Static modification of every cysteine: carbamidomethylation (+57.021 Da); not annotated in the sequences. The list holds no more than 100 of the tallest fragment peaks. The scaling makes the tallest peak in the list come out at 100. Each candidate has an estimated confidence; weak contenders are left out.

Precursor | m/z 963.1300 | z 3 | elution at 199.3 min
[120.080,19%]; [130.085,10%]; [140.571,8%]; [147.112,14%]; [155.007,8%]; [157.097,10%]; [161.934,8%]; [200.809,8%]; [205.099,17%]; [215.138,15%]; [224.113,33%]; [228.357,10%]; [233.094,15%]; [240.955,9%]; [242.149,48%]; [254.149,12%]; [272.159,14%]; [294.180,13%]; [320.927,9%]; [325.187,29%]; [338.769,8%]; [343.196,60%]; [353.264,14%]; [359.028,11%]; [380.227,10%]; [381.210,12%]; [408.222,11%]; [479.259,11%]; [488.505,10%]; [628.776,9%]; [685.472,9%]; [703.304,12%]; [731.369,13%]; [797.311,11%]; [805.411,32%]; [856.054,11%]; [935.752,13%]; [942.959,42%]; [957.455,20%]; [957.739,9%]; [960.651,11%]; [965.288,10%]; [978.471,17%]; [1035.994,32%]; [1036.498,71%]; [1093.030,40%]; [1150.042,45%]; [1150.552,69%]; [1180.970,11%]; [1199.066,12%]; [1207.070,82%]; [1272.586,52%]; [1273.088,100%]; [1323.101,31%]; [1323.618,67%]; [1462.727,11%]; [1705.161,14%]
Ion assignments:
mz,ion
147.112,y1 +K
294.180,y2 +F
408.222,y3 +N
479.259,y4 +A
731.369,y13²⁺
942.959,y16²⁺ +FEF
978.471,y17²⁺ +A
1035.994,y18²⁺ +D
1150.042,y20²⁺ +DI
1207.070,y21²⁺ +N
1272.586,y22²⁺ +M
1323.101,y23²⁺ +T
242.149,b3 +AGL
343.196,b4 +T
703.304,b7 +MND
130.085,y1-NH3
325.187,b4-H2O
205.099,int. TM-CO
215.138,int. LT
233.094,int. TM
254.149,int. GLT-H2O
272.159,int. GLT
120.080,Imm-F
1036.498,y18²⁺ iso1
1150.552,y20²⁺ iso1
1273.088,y22²⁺ iso1
ID: AGLTMNDIDAFEFHEAFSGQILANFK with an M+1 precursor
Estimated probability: 90%
Modifications: none
Elemental formula: C131H192N32O40S
Explained intensity: 65%
Bonds covered: 13 of 25
From protein: Trifunctional enzyme subunit beta, mitochondrial (HADHB, P55084)
Organism: Homo sapiens
Observed mass: 2886.368 Da (M+1 peak)
Residues whose order the peaks leave open: A1-L3, F11-F13, H14-L22

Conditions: The sample derives from Homo sapiens. Recorded for this sample: strain: K562; material: nuclei; treatment: UV crosslinking; dose: 0.4 J/cm2 UVC; extract: serial poly(A) RNA interactome capture; method: nanoLC-MS/MS Q Exactive Plus, data-dependent; fraction: strong anion exchange pH 5. The digestion used trypsin. Fragmentation type: HCD.